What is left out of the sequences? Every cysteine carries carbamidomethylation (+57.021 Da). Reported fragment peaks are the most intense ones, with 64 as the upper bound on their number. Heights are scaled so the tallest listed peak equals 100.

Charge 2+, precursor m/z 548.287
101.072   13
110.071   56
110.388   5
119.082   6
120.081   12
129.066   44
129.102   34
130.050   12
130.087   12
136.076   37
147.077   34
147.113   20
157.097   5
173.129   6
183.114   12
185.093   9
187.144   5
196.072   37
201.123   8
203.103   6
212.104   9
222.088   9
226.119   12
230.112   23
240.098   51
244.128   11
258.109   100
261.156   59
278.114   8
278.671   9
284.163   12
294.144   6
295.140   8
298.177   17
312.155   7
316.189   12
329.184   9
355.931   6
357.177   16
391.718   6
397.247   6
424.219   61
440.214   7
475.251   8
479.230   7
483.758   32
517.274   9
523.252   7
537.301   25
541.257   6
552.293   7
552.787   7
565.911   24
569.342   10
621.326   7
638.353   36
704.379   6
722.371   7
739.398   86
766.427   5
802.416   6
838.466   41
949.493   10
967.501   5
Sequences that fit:
#1 (+27.99)-TQVTTIYNK - 0.90
Modified residues: formylation on the N-terminus
Elemental formula: C48H78N12O17
Theoretical neutral mass: 1094.5608 Da
Explained intensity: 65%
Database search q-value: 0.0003
Source protein: Large ribosomal subunit protein mL58 (MRPL20, P22354)
Measured neutral mass: 1094.559 Da
Order not shown by the fragments: none
Labelled peaks:
101.072   13 (Q immonium)
110.071   56 (unassigned)
110.388   5 (unassigned)
119.082   6 (unassigned)
120.081   12 (unassigned)
129.066   44 (unassigned)
129.102   34 (y1-H2O)
130.050   12 (b1)
130.087   12 (y1-NH3)
136.076   37 (Y immonium)
147.077   34 (unassigned)
147.113   20 (y1)
157.097   5 (unassigned)
173.129   6 (internal-VT-CO)
183.114   12 (internal-VT-H2O)
185.093   9 (internal-TT-H2O)
187.144   5 (unassigned)
196.072   37 (unassigned)
201.123   8 (internal-VT)
203.103   6 (internal-TT)
212.104   9 (unassigned)
222.088   9 (unassigned)
226.119   12 (unassigned)
230.112   23 (a2)
240.098   51 (b2-H2O)
244.128   11 (y2-NH3)
258.109   100 (b2)
261.156   59 (y2)
278.114   8 (internal-YN)
278.671   9 (unassigned)
284.163   12 (unassigned)
294.144   6 (unassigned)
295.140   8 (unassigned)
298.177   17 (internal-TTI-H2O)
312.155   7 (unassigned)
316.189   12 (internal-TTI)
329.184   9 (a3)
355.931   6 (unassigned)
357.177   16 (b3)
391.718   6 (unassigned)
397.247   6 (unassigned)
424.219   61 (y3)
440.214   7 (b4-H2O)
475.251   8 (y8-NH3²⁺)
479.230   7 (unassigned)
483.758   32 (unassigned)
517.274   9 (unassigned)
523.252   7 (unassigned)
537.301   25 (y4)
541.257   6 (b5-H2O)
552.293   7 (unassigned)
552.787   7 (unassigned)
565.911   24 (unassigned)
569.342   10 (unassigned)
621.326   7 (y5-NH3)
638.353   36 (y5)
704.379   6 (unassigned)
722.371   7 (y6-NH3)
739.398   86 (y6)
766.427   5 (unassigned)
802.416   6 (unassigned)
838.466   41 (y7)
949.493   10 (y8-NH3)
967.501   5 (unassigned)

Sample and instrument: The sample is from Saccharomyces cerevisiae. The study asks how assembly of respiratory complex IV and ATP synthase (complex V) is coordinated in yeast mitochondria, identifying the protein Mra1 as a brake on complex IV assembly. Mitochondria from wild-type and knockout yeast were analysed by complexome profiling (blue-native gel slices) and by differential label-free proteomics of triplicate mitochondrial preparations. The proteins were cleaved with trypsin. Measured on Orbitrap Exploris 480.